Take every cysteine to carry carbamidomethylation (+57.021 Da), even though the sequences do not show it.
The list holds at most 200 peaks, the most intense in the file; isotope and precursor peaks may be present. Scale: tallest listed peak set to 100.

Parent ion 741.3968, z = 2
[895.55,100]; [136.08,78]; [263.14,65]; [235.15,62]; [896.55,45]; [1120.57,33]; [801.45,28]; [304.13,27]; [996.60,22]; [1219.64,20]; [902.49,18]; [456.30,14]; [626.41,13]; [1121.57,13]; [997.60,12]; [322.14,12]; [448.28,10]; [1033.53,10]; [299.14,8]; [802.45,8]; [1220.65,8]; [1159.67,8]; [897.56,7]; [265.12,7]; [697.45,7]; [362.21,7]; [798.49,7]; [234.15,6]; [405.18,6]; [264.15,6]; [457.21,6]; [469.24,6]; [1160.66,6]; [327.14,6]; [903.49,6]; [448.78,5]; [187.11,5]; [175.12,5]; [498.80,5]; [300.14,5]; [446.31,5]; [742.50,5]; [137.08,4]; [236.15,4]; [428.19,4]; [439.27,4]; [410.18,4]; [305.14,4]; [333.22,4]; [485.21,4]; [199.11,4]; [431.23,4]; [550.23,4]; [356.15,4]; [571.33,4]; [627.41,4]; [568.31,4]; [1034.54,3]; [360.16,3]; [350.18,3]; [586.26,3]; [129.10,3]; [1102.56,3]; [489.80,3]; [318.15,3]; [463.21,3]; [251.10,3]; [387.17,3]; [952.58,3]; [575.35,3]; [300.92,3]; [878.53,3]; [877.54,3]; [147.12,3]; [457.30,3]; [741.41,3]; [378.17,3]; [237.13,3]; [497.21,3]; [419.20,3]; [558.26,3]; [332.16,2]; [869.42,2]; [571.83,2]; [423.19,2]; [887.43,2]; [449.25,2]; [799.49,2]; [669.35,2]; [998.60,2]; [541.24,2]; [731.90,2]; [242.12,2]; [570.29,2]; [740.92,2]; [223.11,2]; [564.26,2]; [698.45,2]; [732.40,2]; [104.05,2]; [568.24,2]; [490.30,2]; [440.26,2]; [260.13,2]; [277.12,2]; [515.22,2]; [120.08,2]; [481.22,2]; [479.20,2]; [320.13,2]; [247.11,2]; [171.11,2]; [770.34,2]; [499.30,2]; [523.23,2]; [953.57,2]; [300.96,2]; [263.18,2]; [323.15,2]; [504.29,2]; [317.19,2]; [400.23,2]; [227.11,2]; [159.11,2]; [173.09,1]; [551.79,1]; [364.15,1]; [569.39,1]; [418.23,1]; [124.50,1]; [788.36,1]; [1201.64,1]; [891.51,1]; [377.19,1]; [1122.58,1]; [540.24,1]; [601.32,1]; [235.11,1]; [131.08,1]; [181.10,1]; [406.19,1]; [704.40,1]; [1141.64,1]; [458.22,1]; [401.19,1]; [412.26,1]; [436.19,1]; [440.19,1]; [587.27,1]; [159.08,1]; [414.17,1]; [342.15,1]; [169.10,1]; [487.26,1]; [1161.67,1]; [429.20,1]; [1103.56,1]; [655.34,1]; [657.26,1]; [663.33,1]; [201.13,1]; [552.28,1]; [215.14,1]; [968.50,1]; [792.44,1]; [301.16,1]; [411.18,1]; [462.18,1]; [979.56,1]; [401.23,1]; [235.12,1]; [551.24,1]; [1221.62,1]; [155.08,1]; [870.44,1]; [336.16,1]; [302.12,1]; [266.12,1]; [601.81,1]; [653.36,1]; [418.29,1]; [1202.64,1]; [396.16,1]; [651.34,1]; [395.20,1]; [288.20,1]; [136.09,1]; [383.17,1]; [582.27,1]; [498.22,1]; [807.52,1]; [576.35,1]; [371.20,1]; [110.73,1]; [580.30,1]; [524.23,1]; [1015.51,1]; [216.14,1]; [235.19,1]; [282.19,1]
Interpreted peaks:
| m/z | ion |
|---|---|
| 104.05 | imm(M) |
| 129.10 | y1-18 |
| 136.08 | imm(Y) |
| 137.08 | imm(Y) M+1 |
| 147.12 | y1 |
| 159.11 | internal VS-28 |
| 169.10 | internal VS-18 |
| 171.11 | internal TP-28 |
| 181.10 | internal TP-18 |
| 187.11 | internal VS |
| 199.11 | internal TP |
| 216.14 | y2-18 |
| 227.11 | internal PE |
| 234.15 | y2 |
| 235.15 | a2 |
| 236.15 | a2 M+1 |
| 263.14 | b2 |
| 264.15 | b2 M+1 |
| 300.14 | internal VSM-18 |
| 302.12 | internal SMT-18 |
| 318.15 | internal VSM |
| 320.13 | internal SMT |
| 332.16 | internal YVS-18 |
| 333.22 | y3 |
| 350.18 | internal YVS |
| 356.15 | internal PEE |
| 362.21 | b3 |
| 419.20 | internal VSMT |
| 431.23 | b4-18 |
| 446.31 | y4 |
| 449.25 | b4 |
| 469.24 | internal PEEL |
| 481.22 | internal YVSM |
| 551.79 | y10-18^2+ |
| 552.28 | y10-18^2+ M+1 |
| 568.31 | internal PEELV |
| 575.35 | y5 |
| 576.35 | y5 M+1 |
| 580.30 | b5 |
| 601.32 | y11-18^2+ |
| 601.81 | y11-18^2+ M+1 |
| 655.34 | internal PEELVS |
| 663.33 | b6-18 |
| 704.40 | y6 |
| 801.45 | y7 |
| 802.45 | y7 M+1 |
| 902.49 | y8 |
| 903.49 | y8 M+1 |
| 1015.51 | y9-18 |
| 1033.53 | y9 |
| 1034.54 | y9 M+1 |
| 1102.56 | y10-18 |
| 1103.56 | y10-18 M+1 |
| 1120.57 | y10 |
| 1121.57 | y10 M+1 |
| 1122.58 | y10 M+2 |
| 1201.64 | y11-18 |
| 1202.64 | y11-18 M+1 |
| 1219.64 | y11 |
| 1220.65 | y11 M+1 |
Best match: VYVSMTPEELVSK
Assignment confidence: 90%
Lower-ranked matches: none
Molecular formula: C66H108N14O22S; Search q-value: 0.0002; Residues whose order the peaks leave open: V1-Y2
Further peaks fit a co-eluting peptide: ASYYTPTAGLPALR, 2+, precursor 740.90. Ions: b2 159.08, y1 175.12, y2 288.20, b3 322.14, y4 456.30, b4 485.21, b5 586.26, y6 626.41, y7 697.45, y8 798.49, y9 895.55, y10 996.60, y11 1159.67

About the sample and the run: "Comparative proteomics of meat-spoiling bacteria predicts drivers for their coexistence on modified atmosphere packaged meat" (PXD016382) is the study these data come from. Conditions of this sample: material: bacterial cells; medium: meat simulation medium; time: exponential growth phase. Protease for the digest: trypsin. Acquisition: HCD on Q Exactive HF-X.